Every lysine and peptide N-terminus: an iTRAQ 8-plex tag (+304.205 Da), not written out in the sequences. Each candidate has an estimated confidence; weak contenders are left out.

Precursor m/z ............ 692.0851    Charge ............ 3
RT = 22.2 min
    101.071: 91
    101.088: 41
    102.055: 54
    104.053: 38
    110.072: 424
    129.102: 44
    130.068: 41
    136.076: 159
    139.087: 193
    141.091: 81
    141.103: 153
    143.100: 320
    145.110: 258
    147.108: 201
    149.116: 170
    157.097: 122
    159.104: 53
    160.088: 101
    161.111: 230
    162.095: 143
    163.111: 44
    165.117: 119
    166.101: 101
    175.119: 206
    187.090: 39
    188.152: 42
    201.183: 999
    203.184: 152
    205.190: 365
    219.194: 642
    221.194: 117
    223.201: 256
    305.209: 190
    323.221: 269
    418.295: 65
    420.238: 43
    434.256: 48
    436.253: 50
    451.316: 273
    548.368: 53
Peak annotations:
y1 +K 451.316
b1 +M 436.253
immonium Q 101.071
immonium E 102.055
immonium M 104.053
Leading candidate: MESALNQLKK
ID confidence: 0.60
Neutral mass: 2073.233 Da

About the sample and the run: The sample was obtained from Acanthochromis polyacanthus. Conditions of this sample: material: whole brain; time: juvenile, 5 weeks old; extract: protein, tryptic peptides, SCX fractionated; mixed channels: control and elevated CO2 (short-term, long-term, inter-generational) for sensitive and tolerant parental phenotypes. The peptides result from digestion with trypsin. Measured on Q Exactive HF.